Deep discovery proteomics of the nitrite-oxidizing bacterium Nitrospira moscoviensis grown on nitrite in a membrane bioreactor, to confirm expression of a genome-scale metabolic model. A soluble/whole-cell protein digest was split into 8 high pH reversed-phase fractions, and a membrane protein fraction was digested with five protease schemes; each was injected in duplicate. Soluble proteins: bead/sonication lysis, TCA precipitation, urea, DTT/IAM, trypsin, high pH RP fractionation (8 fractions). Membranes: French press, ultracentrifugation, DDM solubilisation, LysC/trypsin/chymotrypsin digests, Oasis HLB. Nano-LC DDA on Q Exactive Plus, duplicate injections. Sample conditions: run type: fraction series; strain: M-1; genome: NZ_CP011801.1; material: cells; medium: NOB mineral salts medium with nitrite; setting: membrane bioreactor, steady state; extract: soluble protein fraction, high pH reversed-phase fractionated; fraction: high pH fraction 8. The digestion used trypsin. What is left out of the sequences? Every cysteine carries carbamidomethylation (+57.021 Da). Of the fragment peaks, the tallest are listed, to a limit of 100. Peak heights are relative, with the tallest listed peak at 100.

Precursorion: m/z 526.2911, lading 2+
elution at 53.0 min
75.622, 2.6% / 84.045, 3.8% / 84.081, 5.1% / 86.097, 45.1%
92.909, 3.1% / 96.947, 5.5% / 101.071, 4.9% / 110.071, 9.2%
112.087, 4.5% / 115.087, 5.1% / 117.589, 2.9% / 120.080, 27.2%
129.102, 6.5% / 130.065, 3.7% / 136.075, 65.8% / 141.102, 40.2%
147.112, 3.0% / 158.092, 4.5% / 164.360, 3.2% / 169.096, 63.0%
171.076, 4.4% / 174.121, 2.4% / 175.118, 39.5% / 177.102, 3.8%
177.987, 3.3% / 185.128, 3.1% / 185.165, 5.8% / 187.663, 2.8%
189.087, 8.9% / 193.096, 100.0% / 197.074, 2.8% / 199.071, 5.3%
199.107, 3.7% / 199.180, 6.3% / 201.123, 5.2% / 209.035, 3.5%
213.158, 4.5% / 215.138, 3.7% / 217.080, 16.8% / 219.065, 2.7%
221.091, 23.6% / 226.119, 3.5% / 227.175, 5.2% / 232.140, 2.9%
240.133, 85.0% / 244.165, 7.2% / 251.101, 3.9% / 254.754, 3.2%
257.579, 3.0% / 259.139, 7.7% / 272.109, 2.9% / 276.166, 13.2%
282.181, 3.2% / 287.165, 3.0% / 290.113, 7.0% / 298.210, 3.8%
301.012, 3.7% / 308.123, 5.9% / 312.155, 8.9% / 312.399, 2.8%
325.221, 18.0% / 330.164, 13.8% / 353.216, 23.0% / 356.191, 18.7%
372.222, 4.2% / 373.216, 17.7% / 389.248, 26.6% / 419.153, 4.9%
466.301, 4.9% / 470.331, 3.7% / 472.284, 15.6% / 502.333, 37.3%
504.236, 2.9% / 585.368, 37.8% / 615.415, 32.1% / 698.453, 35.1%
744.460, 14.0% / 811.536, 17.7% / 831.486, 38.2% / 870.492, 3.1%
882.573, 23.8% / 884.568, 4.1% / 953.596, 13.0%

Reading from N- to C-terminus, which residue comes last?
That is arginine (R).

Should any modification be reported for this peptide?
No, none to report.

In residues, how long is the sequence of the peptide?
Residues: 9.

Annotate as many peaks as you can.
y1 +R (175.118) | y2 +T (276.166) | y3 +L (389.248) | y4 +I (502.333) | y5 +L (615.415) | y6 +E (744.460) | y7 +S (831.486) | b2 +GY (221.091) | b3 +S (308.123) | y1-NH3 (158.092) | y2-NH3 (259.139) | y3-NH3 (372.222) | b3-H2O (290.113) | b4-H2O (419.153) | a2 (193.096) | SE-CO internal (189.087) | SE-H2O internal (199.071) | LI-CO internal (199.180) | LT internal (215.138) | SE internal (217.080) | LI internal (227.175) | YS internal (251.101) | SEL-H2O internal (312.155) | SEL internal (330.164) | E-H2O immonium (84.045) | L/I immonium (86.097) | R-NH3 immonium (112.087) | Y immonium (136.075)

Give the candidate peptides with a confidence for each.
{"GYSELILTR": "almost certain, 99%"}

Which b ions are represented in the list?
b2 and b3.

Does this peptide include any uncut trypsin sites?
No.

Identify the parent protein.
histidine kinase (NITMOv2_4074, A0A0K2GHM6), residues 682 to 690.